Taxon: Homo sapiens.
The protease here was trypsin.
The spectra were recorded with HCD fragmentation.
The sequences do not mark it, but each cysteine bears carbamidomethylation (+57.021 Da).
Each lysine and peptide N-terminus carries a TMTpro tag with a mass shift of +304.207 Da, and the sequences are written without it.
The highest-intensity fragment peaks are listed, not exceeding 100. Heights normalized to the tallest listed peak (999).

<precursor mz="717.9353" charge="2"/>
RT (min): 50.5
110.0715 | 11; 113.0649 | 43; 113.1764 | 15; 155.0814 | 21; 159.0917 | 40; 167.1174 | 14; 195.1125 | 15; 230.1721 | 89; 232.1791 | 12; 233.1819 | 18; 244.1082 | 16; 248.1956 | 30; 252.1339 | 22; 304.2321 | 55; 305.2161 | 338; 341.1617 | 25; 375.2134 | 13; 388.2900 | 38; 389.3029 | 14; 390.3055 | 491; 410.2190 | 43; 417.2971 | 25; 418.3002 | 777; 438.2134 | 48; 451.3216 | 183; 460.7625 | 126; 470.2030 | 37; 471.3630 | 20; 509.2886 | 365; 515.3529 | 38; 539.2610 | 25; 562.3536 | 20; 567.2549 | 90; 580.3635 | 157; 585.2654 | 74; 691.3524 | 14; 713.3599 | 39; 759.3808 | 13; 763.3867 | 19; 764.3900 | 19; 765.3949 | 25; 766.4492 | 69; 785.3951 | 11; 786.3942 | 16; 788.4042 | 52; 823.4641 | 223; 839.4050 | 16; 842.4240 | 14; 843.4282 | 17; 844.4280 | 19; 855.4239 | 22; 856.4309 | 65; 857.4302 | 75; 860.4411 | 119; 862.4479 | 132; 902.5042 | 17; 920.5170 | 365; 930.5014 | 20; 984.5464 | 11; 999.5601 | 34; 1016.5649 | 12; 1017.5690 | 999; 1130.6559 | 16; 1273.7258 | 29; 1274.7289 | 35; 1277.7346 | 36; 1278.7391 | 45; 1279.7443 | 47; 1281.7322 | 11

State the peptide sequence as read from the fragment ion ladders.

The precursor sits at m/z 717.9353 with charge 2+, so the neutral mass is 1433.856 Da.

Start at 19.018 (water plus a proton) and follow the y series from the C-terminus:
y1 451.3216: +432.3038 = K(+304.21)
y2 580.3635: +129.0419 = E
y3 766.4492: +186.0857 = W
y4 823.4641: +57.0149 = G
y5 920.5170: +97.0529 = P
y6 1017.5690: +97.0520 = P
Final y -> MH+: 417.29 = L/I with the terminal +304.21

The b-ion series, read from the N-terminus, with a start of 1.007 (one proton):
b1 418.3002: +417.2929 = L/I with the terminal +304.21
b2 515.3529: +97.0527 = P
b? 984.5464: +469.1935 = a stretch of undetermined residues
Subtract the last b ion from the whole peptide (MH+, less water): 432.31 = K(+304.21)

Peptide: LPPGWEK | calculated mass: 1433.853 Da. The mass differences alone cannot distinguish L from I.

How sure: confident
Assigned peaks: 155.0814: int(PG), 159.0917: Imm-W, 167.1174: int(PP-CO), 195.1125: int(PP), 244.1082: int(GW), 252.1339: int(PPG), 305.2161: tag ion, 341.1617: int(PGW), 390.3055: a1, 418.3002: b1, 438.2134: int(PPGW), 451.3216: y1, 460.7625: y5(2+), 470.2030: int(PGWE), 509.2886: y6(2+), 515.3529: b2, 562.3536: y2-H2O, 567.2549: int(PPGWE), 580.3635: y2, 766.4492: y3, 823.4641: y4, 902.5042: y5-H2O, 920.5170: y5, 984.5464: b6, 999.5601: y6-H2O, 1017.5690: y6